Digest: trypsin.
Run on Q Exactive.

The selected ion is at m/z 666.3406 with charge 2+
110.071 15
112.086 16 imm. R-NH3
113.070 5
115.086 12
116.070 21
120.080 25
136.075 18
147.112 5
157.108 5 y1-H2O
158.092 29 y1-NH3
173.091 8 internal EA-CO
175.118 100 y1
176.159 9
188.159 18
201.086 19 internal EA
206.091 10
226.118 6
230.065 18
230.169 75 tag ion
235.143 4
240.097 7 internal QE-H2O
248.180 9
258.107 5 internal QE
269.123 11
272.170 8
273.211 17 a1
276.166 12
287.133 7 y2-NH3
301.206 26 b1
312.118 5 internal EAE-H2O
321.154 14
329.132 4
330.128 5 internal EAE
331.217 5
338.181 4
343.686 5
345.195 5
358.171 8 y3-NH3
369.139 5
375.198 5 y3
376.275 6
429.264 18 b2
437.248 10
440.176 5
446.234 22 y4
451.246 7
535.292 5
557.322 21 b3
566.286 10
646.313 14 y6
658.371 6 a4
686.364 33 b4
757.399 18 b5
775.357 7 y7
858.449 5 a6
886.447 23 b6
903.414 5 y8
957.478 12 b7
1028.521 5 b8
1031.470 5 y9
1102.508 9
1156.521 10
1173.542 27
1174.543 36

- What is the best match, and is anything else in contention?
  (tmt)-AQQEAEAAQ(deam)R, probability 99%

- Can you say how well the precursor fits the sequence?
  Computed m/z 666.3413, giving -1.0 ppm error.

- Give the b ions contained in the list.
  b1, b2, b3, b4, b5, b6, b7 and b8.

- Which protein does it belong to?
  Tubulin-folding cofactor B (TBCB, Q99426), residues 139 to 148.

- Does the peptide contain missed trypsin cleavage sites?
  No missed cleavages.